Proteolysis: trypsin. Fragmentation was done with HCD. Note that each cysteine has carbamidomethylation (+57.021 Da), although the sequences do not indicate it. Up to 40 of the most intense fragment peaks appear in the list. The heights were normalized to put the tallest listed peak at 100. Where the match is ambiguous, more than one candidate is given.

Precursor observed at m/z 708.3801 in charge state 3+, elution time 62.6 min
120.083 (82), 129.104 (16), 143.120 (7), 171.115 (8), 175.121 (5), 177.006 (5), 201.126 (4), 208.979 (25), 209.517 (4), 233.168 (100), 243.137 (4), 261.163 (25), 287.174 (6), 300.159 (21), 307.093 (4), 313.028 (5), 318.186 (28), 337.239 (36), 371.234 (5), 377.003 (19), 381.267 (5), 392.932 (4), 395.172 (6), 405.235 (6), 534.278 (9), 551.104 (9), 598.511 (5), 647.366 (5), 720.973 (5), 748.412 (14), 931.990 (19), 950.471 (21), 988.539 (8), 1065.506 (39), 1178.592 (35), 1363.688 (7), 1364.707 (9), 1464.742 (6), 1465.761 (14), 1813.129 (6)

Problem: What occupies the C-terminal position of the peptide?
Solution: Arginine, i.e. R.

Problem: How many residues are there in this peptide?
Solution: A total of 19 residues.

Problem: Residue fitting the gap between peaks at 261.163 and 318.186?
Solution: Taking the difference yields 57.023, in agreement with glycine (G), residue mass 57.021.

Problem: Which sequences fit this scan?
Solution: FLGLEVTGKLDSDTLEVMR [0.99]

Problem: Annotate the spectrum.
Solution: [(175.121, "y1"), (405.235, "y3"), (534.278, "y4"), (647.366, "y5"), (748.412, "y6"), (950.471, "y8"), (1065.506, "y9"), (1178.592, "y10"), (1363.688, "y12"), (1464.742, "y13"), (931.990, "y17 2+"), (988.539, "y18 2+"), (261.163, "b2"), (318.186, "b3"), (233.168, "a2"), (143.120, "internal LG-CO"), (171.115, "internal LG"), (201.126, "internal VT"), (243.137, "internal LE"), (287.174, "internal TGK"), (300.159, "internal GLE"), (120.083, "Imm-F")]